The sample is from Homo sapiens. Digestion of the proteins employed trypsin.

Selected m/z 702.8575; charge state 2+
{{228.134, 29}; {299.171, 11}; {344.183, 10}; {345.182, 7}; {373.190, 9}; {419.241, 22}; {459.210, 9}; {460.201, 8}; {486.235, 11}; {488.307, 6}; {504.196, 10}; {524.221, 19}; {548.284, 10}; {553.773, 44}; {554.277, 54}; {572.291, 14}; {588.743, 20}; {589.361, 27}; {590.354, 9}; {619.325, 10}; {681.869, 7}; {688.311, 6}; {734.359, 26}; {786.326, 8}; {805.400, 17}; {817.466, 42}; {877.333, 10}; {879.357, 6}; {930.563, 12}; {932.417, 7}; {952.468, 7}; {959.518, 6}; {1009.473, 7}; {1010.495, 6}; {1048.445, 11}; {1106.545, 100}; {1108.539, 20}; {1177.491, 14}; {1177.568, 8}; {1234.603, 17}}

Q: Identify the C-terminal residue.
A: Arginine (R).

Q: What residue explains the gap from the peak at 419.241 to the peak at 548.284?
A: Spacing 129.043 -> glutamate (E), residue mass 129.043.

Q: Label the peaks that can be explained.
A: {"419.241": "y(3)", "548.284": "y(4)", "734.359": "y(5)", "805.400": "y(6)", "952.468": "y(7)", "1106.545": "y(9)", "553.773": "y(9)^2", "1177.568": "y(10)", "1234.603": "y(11)", "228.134": "b(2)", "299.171": "b(3)", "373.190": "int(APGF)", "688.311": "int(PGFAWE)", "554.277": "y(9)^2 isotope"}

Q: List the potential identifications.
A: {"[Carbamidomethyl]-LGAPGFAWEPFR": 0.85}

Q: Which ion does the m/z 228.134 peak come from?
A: Assignment for m/z 228.134: b(2), i.e. the first 2 residues (LG), charge 1+.